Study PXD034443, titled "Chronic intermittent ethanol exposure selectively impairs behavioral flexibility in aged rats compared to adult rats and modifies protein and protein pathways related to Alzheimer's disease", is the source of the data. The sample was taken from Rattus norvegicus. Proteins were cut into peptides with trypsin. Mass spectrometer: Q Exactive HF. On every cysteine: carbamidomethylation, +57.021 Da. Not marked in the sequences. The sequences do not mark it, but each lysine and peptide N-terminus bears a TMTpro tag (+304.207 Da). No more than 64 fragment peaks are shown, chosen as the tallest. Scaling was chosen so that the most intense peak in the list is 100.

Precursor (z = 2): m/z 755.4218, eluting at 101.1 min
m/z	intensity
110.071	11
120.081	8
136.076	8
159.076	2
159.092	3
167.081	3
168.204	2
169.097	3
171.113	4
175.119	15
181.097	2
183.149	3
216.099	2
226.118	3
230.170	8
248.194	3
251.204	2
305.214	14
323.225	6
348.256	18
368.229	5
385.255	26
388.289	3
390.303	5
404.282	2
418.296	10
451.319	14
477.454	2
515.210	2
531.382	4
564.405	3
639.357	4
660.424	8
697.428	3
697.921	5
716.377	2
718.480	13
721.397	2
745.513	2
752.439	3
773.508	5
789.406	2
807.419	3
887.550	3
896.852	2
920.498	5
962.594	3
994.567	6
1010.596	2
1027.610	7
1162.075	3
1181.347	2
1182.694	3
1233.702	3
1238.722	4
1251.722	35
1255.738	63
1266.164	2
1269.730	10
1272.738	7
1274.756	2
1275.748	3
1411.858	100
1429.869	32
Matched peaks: 175.12 is y(1) +R, 385.26 is y(3) +PI, 418.30 is b(1) +I, 531.38 is b(2) +L, 660.42 is b(3) +E, 773.51 is b(4) +I, 887.55 is b(5) +N, 368.23 is y(3)-NH3, 639.36 is y(6)-H3PO4, 752.44 is y(7)-H3PO4, 994.57 is y(9)-H3PO4, 1027.61 is b(7)-H3PO4, 390.30 is a(1), 745.51 is a(4), 305.21 is tag ion
Candidate: ILEINGT[+79.9663]PIR (prob. 0.99)
PTMs: phosphorylation on T7
Precursor error: +0.1 ppm
Backbone bonds with an ion: 7 of 9
Neutral mass: 1508.829 Da
Order not fixed by the main ion series: G6-T7, P8-I9